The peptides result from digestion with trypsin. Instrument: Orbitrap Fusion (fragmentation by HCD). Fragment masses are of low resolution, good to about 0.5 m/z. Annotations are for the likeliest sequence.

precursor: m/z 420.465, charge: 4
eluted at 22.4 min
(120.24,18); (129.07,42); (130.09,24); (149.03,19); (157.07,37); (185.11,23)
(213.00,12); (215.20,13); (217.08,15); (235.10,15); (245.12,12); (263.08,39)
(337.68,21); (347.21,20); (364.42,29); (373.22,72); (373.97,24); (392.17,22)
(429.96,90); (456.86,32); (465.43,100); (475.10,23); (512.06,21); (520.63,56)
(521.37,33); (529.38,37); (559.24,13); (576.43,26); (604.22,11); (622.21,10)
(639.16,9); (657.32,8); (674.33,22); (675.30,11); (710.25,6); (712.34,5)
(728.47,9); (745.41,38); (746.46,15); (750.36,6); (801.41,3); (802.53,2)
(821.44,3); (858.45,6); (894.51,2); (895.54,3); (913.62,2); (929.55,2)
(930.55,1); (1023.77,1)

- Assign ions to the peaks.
  674.33 = y5 | 337.68 = y5++ | 745.41 = y6 +A | 373.22 = y6++ | 858.45 = y7 +L | 429.96 = y7++ | 929.55 = y8 +A | 465.43 = y8++ | 529.38 = y9++ +Q | 263.08 = b2 +FD | 392.17 = b3 +E | 622.21 = b5 +TE | 750.36 = b6 +Q | 821.44 = b7 +A | 129.07 = y1-H2O | 657.32 = y5-NH3 | 728.47 = y6-NH3 | 245.12 = b2-H2O | 475.10 = b4-H2O | 604.22 = b5-H2O | 235.10 = a2 | 675.30 = y5 M+1 | 746.46 = y6 M+1

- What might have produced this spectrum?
  FDETEQALANERKK, almost certain

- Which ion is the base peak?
  The ion at m/z 465.43 is y8++, corresponding to the last 8 residues (ALANERKK), charge 2+.

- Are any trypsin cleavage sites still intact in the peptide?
  Number missed: 2, directly after R12 and K13.